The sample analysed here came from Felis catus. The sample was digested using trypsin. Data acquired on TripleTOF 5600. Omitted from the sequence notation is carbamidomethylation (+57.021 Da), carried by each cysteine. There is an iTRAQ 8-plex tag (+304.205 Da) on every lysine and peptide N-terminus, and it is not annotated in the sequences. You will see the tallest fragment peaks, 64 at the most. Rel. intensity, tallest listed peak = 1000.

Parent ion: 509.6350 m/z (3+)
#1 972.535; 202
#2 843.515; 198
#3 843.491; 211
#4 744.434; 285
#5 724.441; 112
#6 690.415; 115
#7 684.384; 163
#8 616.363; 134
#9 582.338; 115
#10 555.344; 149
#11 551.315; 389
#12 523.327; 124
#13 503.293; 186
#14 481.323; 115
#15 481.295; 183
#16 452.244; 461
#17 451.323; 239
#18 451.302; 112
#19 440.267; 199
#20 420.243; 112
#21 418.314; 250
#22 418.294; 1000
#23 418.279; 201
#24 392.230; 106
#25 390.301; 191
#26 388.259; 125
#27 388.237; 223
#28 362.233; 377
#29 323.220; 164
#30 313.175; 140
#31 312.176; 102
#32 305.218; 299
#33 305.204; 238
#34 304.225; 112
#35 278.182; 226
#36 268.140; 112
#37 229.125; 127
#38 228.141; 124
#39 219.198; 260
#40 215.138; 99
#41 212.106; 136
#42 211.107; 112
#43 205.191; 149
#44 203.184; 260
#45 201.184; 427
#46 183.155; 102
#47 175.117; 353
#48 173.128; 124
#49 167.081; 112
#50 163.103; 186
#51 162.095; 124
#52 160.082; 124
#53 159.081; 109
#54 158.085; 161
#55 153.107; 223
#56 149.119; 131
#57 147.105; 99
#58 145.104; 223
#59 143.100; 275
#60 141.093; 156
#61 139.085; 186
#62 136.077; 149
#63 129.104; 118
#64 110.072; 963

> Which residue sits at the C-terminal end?
R = arginine.

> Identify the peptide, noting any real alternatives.
LHEVQLTVQR
Probability correct: 99%

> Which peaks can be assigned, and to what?
b1	418.294
immonium H	110.072
y1	175.117
y6	744.434
b2++	278.182
y8	972.535
y7	843.515
a1	390.301
y4	503.293
b4++	392.230

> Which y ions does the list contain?
y1, y4, y6, y7 and y8.

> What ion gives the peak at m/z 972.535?
m/z 972.535 = y8; the last 8 residues (EVQLTVQR), charge 1+.

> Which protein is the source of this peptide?
Peptidase S1 domain-containing protein (CTSG, A0ABI7YBW5), residues 202 to 211.

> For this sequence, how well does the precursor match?
Taking 509.6367 as the calculated m/z, the error equals -3.4 ppm.